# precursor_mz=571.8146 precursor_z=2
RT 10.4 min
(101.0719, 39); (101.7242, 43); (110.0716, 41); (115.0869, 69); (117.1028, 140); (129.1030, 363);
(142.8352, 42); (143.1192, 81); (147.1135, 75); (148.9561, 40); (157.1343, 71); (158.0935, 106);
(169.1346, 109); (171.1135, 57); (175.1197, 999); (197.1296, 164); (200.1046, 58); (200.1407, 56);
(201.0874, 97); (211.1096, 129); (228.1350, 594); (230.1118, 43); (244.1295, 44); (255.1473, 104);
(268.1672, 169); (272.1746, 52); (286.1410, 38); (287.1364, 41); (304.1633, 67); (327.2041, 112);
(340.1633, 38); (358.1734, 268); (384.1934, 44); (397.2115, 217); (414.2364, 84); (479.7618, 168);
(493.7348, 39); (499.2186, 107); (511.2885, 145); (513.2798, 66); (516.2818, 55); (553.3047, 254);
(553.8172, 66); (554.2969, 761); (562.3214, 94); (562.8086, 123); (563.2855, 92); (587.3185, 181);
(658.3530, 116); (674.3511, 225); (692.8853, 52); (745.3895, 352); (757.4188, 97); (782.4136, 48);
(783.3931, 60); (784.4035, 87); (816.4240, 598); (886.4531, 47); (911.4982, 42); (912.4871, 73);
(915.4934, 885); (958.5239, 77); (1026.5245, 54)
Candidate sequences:
1. VQVAASPVSER: 99%
Calculated monoisotopic mass: 1141.6091 Da
Mass error: +4.8 ppm
Cleavages seen: 7 of 10
Source protein: Nitrate reductase (DEACI_1356, A0A8S0VWC2)
Residues: 278-288
Measured neutral mass: 1141.615 Da
Residues the ladder does not order: V1-Q2, P7-S9
Identified fragments: y1 = 175.1197, y2 = 304.1633, y5 = 587.3185, y6 = 674.3511, y7 = 745.3895, y8 = 816.4240, y9 = 915.4934, b2 = 228.1350, b3 = 327.2041, y1-NH3 = 158.0935, y2-NH3 = 287.1364, y10-NH3 = 1026.5245, y10-H2O(2+) = 513.2798, b2-NH3 = 211.1096, a2 = 200.1407, prec-H2O(2+) = 562.8086, int. VA-CO = 143.1192, int. PV-CO = 169.1346, int. VA = 171.1135, int. PV = 197.1296, imm(Q) = 101.0719

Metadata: The sample under study is from Acididesulfobacillus acetoxydans. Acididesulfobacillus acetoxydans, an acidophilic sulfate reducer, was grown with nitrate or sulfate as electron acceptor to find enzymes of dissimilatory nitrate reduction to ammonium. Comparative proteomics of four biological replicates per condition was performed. Recorded for this sample: strain: DSM 29876; material: cells; medium: anoxic basal medium with glycerol and yeast extract; time: mid-exponential phase; treatment: nitrate as electron acceptor (20 mM nitrate). Protein digestion was performed with trypsin. Precursors were fragmented using HCD; instrument: Orbitrap Exploris 480.